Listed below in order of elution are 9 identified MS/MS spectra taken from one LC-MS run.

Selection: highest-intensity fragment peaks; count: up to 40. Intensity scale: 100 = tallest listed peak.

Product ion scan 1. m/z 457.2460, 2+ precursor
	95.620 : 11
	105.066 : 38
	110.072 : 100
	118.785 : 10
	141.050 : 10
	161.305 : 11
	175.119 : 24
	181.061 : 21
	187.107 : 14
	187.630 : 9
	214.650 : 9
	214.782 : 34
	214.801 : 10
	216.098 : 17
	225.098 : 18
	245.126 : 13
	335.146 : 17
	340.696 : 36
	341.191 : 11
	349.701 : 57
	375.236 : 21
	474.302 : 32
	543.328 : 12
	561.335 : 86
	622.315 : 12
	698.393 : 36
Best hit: SQHSVLSR (confidence 99%)
Precursor mass error: -0.3 ppm
Cleavages seen: 5 of 7
Measured neutral mass: 912.477 Da
Fragment ions:
	95.620 : 11 [n/a]
	105.066 : 38 [n/a]
	110.072 : 100 [immonium H]
	118.785 : 10 [n/a]
	141.050 : 10 [n/a]
	161.305 : 11 [n/a]
	175.119 : 24 [y1]
	181.061 : 21 [n/a]
	187.107 : 14 [int. SV]
	187.630 : 9 [n/a]
	214.650 : 9 [n/a]
	214.782 : 34 [n/a]
	214.801 : 10 [n/a]
	216.098 : 17 [b2]
	225.098 : 18 [int. HS]
	245.126 : 13 [y2-NH3]
	335.146 : 17 [b3-H2O]
	340.696 : 36 [y6-H2O 2+]
	341.191 : 11 [y6-NH3 2+]
	349.701 : 57 [y6 2+]
	375.236 : 21 [y3]
	474.302 : 32 [y4]
	543.328 : 12 [y5-H2O]
	561.335 : 86 [y5]
	622.315 : 12 [n/a]
	698.393 : 36 [y6]

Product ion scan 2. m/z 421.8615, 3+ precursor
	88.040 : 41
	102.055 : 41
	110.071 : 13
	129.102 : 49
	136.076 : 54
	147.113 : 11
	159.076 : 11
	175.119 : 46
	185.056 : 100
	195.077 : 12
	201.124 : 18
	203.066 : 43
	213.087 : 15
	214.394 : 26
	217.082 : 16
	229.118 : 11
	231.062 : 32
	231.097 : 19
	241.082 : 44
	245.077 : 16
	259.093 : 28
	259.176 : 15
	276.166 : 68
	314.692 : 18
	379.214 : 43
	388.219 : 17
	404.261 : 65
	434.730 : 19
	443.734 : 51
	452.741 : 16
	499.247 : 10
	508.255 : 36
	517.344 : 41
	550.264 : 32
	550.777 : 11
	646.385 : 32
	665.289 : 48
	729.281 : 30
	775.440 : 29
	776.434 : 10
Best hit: DDEEEELKTR (confidence 99%)
Precursor mass error: +0.0 ppm
Cleavages seen: 8 of 9
Measured neutral mass: 1262.563 Da
Fragment ions:
	88.040 : 41 [a1]
	102.055 : 41 [immonium E]
	110.071 : 13 [n/a]
	129.102 : 49 [n/a]
	136.076 : 54 [n/a]
	147.113 : 11 [n/a]
	159.076 : 11 [n/a]
	175.119 : 46 [y1]
	185.056 : 100 [n/a]
	195.077 : 12 [n/a]
	201.124 : 18 [n/a]
	203.066 : 43 [a2]
	213.087 : 15 [n/a]
	214.394 : 26 [n/a]
	217.082 : 16 [int. DE-CO]
	229.118 : 11 [n/a]
	231.062 : 32 [b2]
	231.097 : 19 [int. EE-CO]
	241.082 : 44 [int. EE-H2O]
	245.077 : 16 [int. DE]
	259.093 : 28 [int. EE]
	259.176 : 15 [y4 2+]
	276.166 : 68 [y2]
	314.692 : 18 [y5-H2O 2+]
	379.214 : 43 [y6-H2O 2+]
	388.219 : 17 [y6 2+]
	404.261 : 65 [y3]
	434.730 : 19 [n/a]
	443.734 : 51 [y7-H2O 2+]
	452.741 : 16 [y7 2+]
	499.247 : 10 [n/a]
	508.255 : 36 [y8-H2O 2+]
	517.344 : 41 [y4]
	550.264 : 32 [n/a]
	550.777 : 11 [n/a]
	646.385 : 32 [y5]
	665.289 : 48 [n/a]
	729.281 : 30 [n/a]
	775.440 : 29 [y6]
	776.434 : 10 [n/a]

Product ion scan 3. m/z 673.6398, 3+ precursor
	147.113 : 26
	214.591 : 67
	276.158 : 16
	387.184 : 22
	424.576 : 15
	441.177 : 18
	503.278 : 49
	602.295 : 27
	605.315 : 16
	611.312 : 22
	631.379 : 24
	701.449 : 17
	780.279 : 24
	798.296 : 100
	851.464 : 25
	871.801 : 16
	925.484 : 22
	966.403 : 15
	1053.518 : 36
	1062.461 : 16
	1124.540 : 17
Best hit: GGDGATHSDPASDGYKVQEK (confidence 90%)
Precursor mass error: -0.1 ppm
Cleavages seen: 8 of 19
Measured neutral mass: 2017.898 Da
Fragment ions:
	147.113 : 26 [y1]
	214.591 : 67 [n/a]
	276.158 : 16 [y2]
	387.184 : 22 [y3-NH3]
	424.576 : 15 [n/a]
	441.177 : 18 [b6-H2O]
	503.278 : 49 [y4]
	602.295 : 27 [y11-H2O 2+]
	605.315 : 16 [n/a]
	611.312 : 22 [y11 2+]
	631.379 : 24 [y5]
	701.449 : 17 [n/a]
	780.279 : 24 [b9-H2O]
	798.296 : 100 [b9]
	851.464 : 25 [y7]
	871.801 : 16 [n/a]
	925.484 : 22 [n/a]
	966.403 : 15 [b11]
	1053.518 : 36 [y9]
	1062.461 : 16 [n/a]
	1124.540 : 17 [y10]

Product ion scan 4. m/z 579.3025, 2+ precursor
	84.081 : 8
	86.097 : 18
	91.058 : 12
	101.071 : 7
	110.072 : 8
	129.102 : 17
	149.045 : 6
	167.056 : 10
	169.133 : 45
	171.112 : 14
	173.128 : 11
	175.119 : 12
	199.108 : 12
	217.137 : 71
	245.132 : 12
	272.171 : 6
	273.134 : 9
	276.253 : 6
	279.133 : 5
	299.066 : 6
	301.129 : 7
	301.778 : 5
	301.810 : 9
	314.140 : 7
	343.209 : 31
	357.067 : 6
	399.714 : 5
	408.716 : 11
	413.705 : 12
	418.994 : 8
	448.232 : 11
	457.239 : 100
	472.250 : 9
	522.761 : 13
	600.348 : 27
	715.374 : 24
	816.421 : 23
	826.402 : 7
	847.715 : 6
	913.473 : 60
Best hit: IMPTDKEPAR (confidence 99%)
Precursor mass error: -0.5 ppm
Cleavages seen: 8 of 9
Measured neutral mass: 1156.590 Da
Fragment ions:
	84.081 : 8 [immonium K-NH3]
	86.097 : 18 [immonium L/I]
	91.058 : 12 [n/a]
	101.071 : 7 [n/a]
	110.072 : 8 [n/a]
	129.102 : 17 [n/a]
	149.045 : 6 [n/a]
	167.056 : 10 [n/a]
	169.133 : 45 [n/a]
	171.112 : 14 [int. PT-CO]
	173.128 : 11 [n/a]
	175.119 : 12 [y1]
	199.108 : 12 [int. PT]
	217.137 : 71 [a2]
	245.132 : 12 [b2]
	272.171 : 6 [n/a]
	273.134 : 9 [n/a]
	276.253 : 6 [n/a]
	279.133 : 5 [n/a]
	299.066 : 6 [n/a]
	301.129 : 7 [n/a]
	301.778 : 5 [n/a]
	301.810 : 9 [n/a]
	314.140 : 7 [n/a]
	343.209 : 31 [y3]
	357.067 : 6 [n/a]
	399.714 : 5 [y7-H2O 2+]
	408.716 : 11 [y7 2+]
	413.705 : 12 [n/a]
	418.994 : 8 [n/a]
	448.232 : 11 [y8-H2O 2+]
	457.239 : 100 [y8 2+]
	472.250 : 9 [y4]
	522.761 : 13 [y9 2+]
	600.348 : 27 [y5]
	715.374 : 24 [y6]
	816.421 : 23 [y7]
	826.402 : 7 [n/a]
	847.715 : 6 [n/a]
	913.473 : 60 [y8]

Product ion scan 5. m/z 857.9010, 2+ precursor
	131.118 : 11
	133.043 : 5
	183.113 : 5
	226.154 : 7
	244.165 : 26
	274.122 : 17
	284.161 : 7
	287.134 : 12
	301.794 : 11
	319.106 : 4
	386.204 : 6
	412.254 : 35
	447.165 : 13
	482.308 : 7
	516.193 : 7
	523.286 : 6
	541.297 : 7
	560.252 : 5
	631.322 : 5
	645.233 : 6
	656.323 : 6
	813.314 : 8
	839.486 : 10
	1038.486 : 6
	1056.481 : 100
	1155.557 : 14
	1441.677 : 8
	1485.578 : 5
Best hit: IC[Carbamidomethyl]TGQVPSSEDEPAPK (confidence 90%)
Precursor mass error: -0.3 ppm
Cleavages seen: 7 of 15
Measured neutral mass: 1713.787 Da
Fragment ions:
	131.118 : 11 [n/a]
	133.043 : 5 [immonium C(cam)]
	183.113 : 5 [n/a]
	226.154 : 7 [y2-H2O]
	244.165 : 26 [y2]
	274.122 : 17 [b2]
	284.161 : 7 [int. VPS]
	287.134 : 12 [int. TGQ]
	301.794 : 11 [n/a]
	319.106 : 4 [int. C[Carbamidomethyl]TG]
	386.204 : 6 [int. TGQV]
	412.254 : 35 [y4]
	447.165 : 13 [int. C[Carbamidomethyl]TGQ]
	482.308 : 7 [n/a]
	516.193 : 7 [int. PSSED]
	523.286 : 6 [y5-H2O]
	541.297 : 7 [y5]
	560.252 : 5 [b5]
	631.322 : 5 [n/a]
	645.233 : 6 [int. PSSEDE]
	656.323 : 6 [y6]
	813.314 : 8 [n/a]
	839.486 : 10 [n/a]
	1038.486 : 6 [n/a]
	1056.481 : 100 [y10]
	1155.557 : 14 [y11]
	1441.677 : 8 [y14]
	1485.578 : 5 [n/a]

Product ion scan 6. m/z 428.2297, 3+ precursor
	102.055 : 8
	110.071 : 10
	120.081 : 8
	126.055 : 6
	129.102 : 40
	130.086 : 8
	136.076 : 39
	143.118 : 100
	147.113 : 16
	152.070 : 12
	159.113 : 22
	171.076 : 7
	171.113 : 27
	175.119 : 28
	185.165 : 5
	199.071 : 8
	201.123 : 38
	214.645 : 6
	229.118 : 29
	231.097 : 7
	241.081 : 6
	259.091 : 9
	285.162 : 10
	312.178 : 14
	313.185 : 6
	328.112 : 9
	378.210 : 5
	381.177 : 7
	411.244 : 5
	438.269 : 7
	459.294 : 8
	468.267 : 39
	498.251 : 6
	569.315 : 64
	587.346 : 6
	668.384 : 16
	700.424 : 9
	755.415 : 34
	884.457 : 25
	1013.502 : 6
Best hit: GIVEESVTGVHR (confidence 99%)
Precursor mass error: -0.3 ppm
Cleavages seen: 10 of 11
Measured neutral mass: 1281.667 Da
Fragment ions:
	102.055 : 8 [immonium E]
	110.071 : 10 [immonium H]
	120.081 : 8 [n/a]
	126.055 : 6 [n/a]
	129.102 : 40 [n/a]
	130.086 : 8 [n/a]
	136.076 : 39 [n/a]
	143.118 : 100 [a2]
	147.113 : 16 [n/a]
	152.070 : 12 [n/a]
	159.113 : 22 [n/a]
	171.076 : 7 [n/a]
	171.113 : 27 [b2]
	175.119 : 28 [y1]
	185.165 : 5 [n/a]
	199.071 : 8 [n/a]
	201.123 : 38 [int. VT]
	214.645 : 6 [n/a]
	229.118 : 29 [int. VE]
	231.097 : 7 [int. EE-CO]
	241.081 : 6 [int. EE-H2O]
	259.091 : 9 [int. EE]
	285.162 : 10 [y5 2+]
	312.178 : 14 [y2]
	313.185 : 6 [n/a]
	328.112 : 9 [n/a]
	378.210 : 5 [y7 2+]
	381.177 : 7 [n/a]
	411.244 : 5 [y3]
	438.269 : 7 [n/a]
	459.294 : 8 [n/a]
	468.267 : 39 [y4]
	498.251 : 6 [y9-H2O 2+]
	569.315 : 64 [y5]
	587.346 : 6 [n/a]
	668.384 : 16 [y6]
	700.424 : 9 [n/a]
	755.415 : 34 [y7]
	884.457 : 25 [y8]
	1013.502 : 6 [y9]

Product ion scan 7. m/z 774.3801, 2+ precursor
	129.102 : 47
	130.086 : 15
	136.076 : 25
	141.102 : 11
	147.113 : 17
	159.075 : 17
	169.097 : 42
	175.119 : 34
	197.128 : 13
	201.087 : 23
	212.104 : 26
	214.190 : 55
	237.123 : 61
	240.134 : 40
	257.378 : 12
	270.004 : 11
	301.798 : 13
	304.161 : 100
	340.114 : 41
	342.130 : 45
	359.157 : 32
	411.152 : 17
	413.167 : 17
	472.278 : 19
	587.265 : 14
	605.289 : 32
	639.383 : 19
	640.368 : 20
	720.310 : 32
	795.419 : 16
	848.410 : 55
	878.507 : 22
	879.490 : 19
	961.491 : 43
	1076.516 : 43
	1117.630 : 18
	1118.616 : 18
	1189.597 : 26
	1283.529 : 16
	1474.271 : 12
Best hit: ASAELDIKDVSDER (confidence 99%)
Precursor mass error: -1.2 ppm
Cleavages seen: 9 of 13
Measured neutral mass: 1546.746 Da
Fragment ions:
	129.102 : 47 [n/a]
	130.086 : 15 [n/a]
	136.076 : 25 [n/a]
	141.102 : 11 [n/a]
	147.113 : 17 [n/a]
	159.075 : 17 [b2]
	169.097 : 42 [n/a]
	175.119 : 34 [y1]
	197.128 : 13 [n/a]
	201.087 : 23 [n/a]
	212.104 : 26 [b3-H2O]
	214.190 : 55 [n/a]
	237.123 : 61 [n/a]
	240.134 : 40 [n/a]
	257.378 : 12 [n/a]
	270.004 : 11 [n/a]
	301.798 : 13 [n/a]
	304.161 : 100 [y2]
	340.114 : 41 [n/a]
	342.130 : 45 [n/a]
	359.157 : 32 [b4]
	411.152 : 17 [n/a]
	413.167 : 17 [n/a]
	472.278 : 19 [n/a]
	587.265 : 14 [b6]
	605.289 : 32 [y5]
	639.383 : 19 [n/a]
	640.368 : 20 [n/a]
	720.310 : 32 [y6]
	795.419 : 16 [n/a]
	848.410 : 55 [y7]
	878.507 : 22 [n/a]
	879.490 : 19 [n/a]
	961.491 : 43 [y8]
	1076.516 : 43 [y9]
	1117.630 : 18 [n/a]
	1118.616 : 18 [n/a]
	1189.597 : 26 [y10]
	1283.529 : 16 [n/a]
	1474.271 : 12 [n/a]

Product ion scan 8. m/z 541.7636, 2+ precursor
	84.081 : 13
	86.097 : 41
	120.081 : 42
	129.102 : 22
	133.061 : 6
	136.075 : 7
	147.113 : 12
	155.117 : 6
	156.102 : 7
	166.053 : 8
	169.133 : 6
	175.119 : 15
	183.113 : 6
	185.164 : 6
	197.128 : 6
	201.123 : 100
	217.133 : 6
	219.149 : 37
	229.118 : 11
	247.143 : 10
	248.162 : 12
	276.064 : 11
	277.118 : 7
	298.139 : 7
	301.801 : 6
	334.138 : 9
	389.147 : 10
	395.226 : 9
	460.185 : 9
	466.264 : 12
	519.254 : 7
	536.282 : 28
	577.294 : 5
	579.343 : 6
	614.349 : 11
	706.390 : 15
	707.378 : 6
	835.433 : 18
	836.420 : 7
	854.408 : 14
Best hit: DIDC[Carbamidomethyl]IAFTK (confidence 99%)
Precursor mass error: +1.2 ppm
Cleavages seen: 6 of 8
Measured neutral mass: 1081.513 Da
Fragment ions:
	84.081 : 13 [immonium K-NH3]
	86.097 : 41 [immonium L/I]
	120.081 : 42 [immonium F]
	129.102 : 22 [y1-H2O]
	133.061 : 6 [n/a]
	136.075 : 7 [n/a]
	147.113 : 12 [y1]
	155.117 : 6 [n/a]
	156.102 : 7 [n/a]
	166.053 : 8 [n/a]
	169.133 : 6 [n/a]
	175.119 : 15 [n/a]
	183.113 : 6 [n/a]
	185.164 : 6 [n/a]
	197.128 : 6 [n/a]
	201.123 : 100 [a2]
	217.133 : 6 [n/a]
	219.149 : 37 [n/a]
	229.118 : 11 [b2]
	247.143 : 10 [n/a]
	248.162 : 12 [y2]
	276.064 : 11 [int. DC[Carbamidomethyl]]
	277.118 : 7 [n/a]
	298.139 : 7 [n/a]
	301.801 : 6 [n/a]
	334.138 : 9 [n/a]
	389.147 : 10 [int. IDC[Carbamidomethyl]]
	395.226 : 9 [y3]
	460.185 : 9 [int. DC[Carbamidomethyl]IA]
	466.264 : 12 [y4]
	519.254 : 7 [n/a]
	536.282 : 28 [n/a]
	577.294 : 5 [n/a]
	579.343 : 6 [y5]
	614.349 : 11 [n/a]
	706.390 : 15 [n/a]
	707.378 : 6 [n/a]
	835.433 : 18 [n/a]
	836.420 : 7 [n/a]
	854.408 : 14 [y7]

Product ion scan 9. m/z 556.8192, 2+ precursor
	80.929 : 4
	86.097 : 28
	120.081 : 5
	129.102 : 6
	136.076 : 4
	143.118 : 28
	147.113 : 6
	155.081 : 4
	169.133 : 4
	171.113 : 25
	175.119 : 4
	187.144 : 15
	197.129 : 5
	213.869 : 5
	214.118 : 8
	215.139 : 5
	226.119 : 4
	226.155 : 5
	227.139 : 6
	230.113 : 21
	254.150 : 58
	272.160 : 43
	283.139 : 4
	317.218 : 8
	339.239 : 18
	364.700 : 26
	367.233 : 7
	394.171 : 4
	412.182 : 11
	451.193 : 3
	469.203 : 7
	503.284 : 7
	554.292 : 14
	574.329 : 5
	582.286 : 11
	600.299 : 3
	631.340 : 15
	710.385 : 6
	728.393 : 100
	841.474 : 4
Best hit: GLTLPGAGEGIK (confidence 99%)
Precursor mass error: +0.1 ppm
Cleavages seen: 7 of 11
Measured neutral mass: 1111.624 Da
Fragment ions:
	80.929 : 4 [n/a]
	86.097 : 28 [immonium L/I]
	120.081 : 5 [n/a]
	129.102 : 6 [y1-H2O]
	136.076 : 4 [n/a]
	143.118 : 28 [a2]
	147.113 : 6 [y1]
	155.081 : 4 [int. PG]
	169.133 : 4 [n/a]
	171.113 : 25 [b2]
	175.119 : 4 [n/a]
	187.144 : 15 [int. LT-CO]
	197.129 : 5 [int. LT-H2O]
	213.869 : 5 [n/a]
	214.118 : 8 [n/a]
	215.139 : 5 [int. LT]
	226.119 : 4 [int. PGA]
	226.155 : 5 [n/a]
	227.139 : 6 [n/a]
	230.113 : 21 [n/a]
	254.150 : 58 [b3-H2O]
	272.160 : 43 [b3]
	283.139 : 4 [int. PGAG]
	317.218 : 8 [y3]
	339.239 : 18 [n/a]
	364.700 : 26 [y8 2+]
	367.233 : 7 [b4-H2O]
	394.171 : 4 [n/a]
	412.182 : 11 [int. PGAGE]
	451.193 : 3 [n/a]
	469.203 : 7 [int. PGAGEG]
	503.284 : 7 [y5]
	554.292 : 14 [n/a]
	574.329 : 5 [n/a]
	582.286 : 11 [n/a]
	600.299 : 3 [n/a]
	631.340 : 15 [y7]
	710.385 : 6 [y8-H2O]
	728.393 : 100 [y8]
	841.474 : 4 [y9]

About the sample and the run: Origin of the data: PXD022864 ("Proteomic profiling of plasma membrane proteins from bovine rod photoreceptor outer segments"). Species listed for the study: Bos taurus and Mus musculus. Sample conditions: material: retina serial section; section number: 5. The protease used was trypsin. The fragmentation method was HCD, and the measurements were made on Q Exactive HF.